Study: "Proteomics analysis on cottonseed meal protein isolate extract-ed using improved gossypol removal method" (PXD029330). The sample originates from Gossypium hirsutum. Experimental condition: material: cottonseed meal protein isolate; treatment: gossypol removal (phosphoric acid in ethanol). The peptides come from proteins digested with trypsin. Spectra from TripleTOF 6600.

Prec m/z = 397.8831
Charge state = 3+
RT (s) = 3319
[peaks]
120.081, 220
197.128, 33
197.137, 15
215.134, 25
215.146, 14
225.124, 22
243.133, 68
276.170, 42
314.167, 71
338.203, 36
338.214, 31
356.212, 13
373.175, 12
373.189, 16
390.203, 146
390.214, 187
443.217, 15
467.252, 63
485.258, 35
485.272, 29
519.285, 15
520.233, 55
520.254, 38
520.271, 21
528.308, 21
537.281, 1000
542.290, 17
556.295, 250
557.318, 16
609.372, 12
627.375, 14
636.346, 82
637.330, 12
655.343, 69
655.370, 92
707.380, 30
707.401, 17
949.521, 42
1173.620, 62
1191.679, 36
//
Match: EILEAVFNTR
Certainty: confident, 99%
Lower-ranked matches: none found
Modified residues: none | Molecular formula: C53H86N14O17 | Error: -1.7 ppm | Backbone bonds with an ion: 7 of 9 | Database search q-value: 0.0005 | Observed mass: 1190.627 Da | Residues the ladder does not order: E1-I2, T9-R10
Explained peaks: 276.170 = y2, 390.214 = y3, 537.281 = y4, 636.346 = y5, 707.380 = y6, 949.521 = y8, 243.133 = b2, 356.212 = b3, 485.258 = b4, 556.295 = b5, 655.370 = b6, 373.189 = y3-NH3, 520.254 = y4-NH3, 225.124 = b2-H2O, 338.203 = b3-H2O, 467.252 = b4-H2O, 627.375 = a6, 120.081 = immonium F